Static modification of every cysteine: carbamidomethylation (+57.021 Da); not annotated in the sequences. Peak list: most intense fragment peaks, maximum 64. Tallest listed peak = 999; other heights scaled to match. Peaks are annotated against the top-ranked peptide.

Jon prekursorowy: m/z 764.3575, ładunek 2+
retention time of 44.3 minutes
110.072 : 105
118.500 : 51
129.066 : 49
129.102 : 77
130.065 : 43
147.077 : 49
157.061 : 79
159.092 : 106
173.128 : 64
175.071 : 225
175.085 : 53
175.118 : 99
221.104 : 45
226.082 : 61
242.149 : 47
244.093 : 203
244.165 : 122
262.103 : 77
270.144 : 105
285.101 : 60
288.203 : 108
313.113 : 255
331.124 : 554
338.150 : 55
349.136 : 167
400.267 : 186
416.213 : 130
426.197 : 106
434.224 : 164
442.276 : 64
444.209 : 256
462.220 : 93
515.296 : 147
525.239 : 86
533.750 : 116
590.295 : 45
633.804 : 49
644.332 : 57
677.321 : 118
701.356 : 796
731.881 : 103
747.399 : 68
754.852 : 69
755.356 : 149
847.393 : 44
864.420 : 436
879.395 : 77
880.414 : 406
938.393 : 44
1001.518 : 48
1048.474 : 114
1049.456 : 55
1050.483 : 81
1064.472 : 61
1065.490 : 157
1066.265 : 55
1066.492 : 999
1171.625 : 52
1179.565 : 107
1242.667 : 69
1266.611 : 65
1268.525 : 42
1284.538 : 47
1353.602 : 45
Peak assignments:
244.165	y2
400.267	y3
515.296	y4
644.332	y5
701.356	y6
864.420	y7
1066.492	y8
533.750	y8^2+
1179.565	y9
590.295	y9^2+
1266.611	y10
633.804	y10^2+
677.321	y11^2+
175.071	b2
262.103	b3
349.136	b4
462.220	b5
1284.538	b11
129.102	y1-18
847.393	y7-17
1048.474	y8-18
1049.456	y8-17
525.239	y8-17^2+
157.061	b2-18
244.093	b3-18
331.124	b4-18
444.209	b5-18
147.077	a2
434.224	a5
755.356	p-18^2+
159.092	immonium W
Leading candidate: SSSSIW[Oxidation]YGEDRPK [75%]

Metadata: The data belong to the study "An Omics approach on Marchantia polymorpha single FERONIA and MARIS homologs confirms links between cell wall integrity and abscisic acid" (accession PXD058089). The sample was sourced from Marchantia polymorpha. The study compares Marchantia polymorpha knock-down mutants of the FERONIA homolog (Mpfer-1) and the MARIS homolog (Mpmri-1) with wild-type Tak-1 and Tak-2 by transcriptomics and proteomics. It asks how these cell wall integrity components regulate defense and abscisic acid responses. Sample conditions: run type: fraction series; material: thallus with rhizoids; pooled conditions: Tak-1, Tak-2, Mpfer-1, Mpmri-1; extract: strong cation exchange fractionation; fraction: SCX fraction 8. Digestion protease: trypsin. Acquired on Q Exactive Plus with HCD.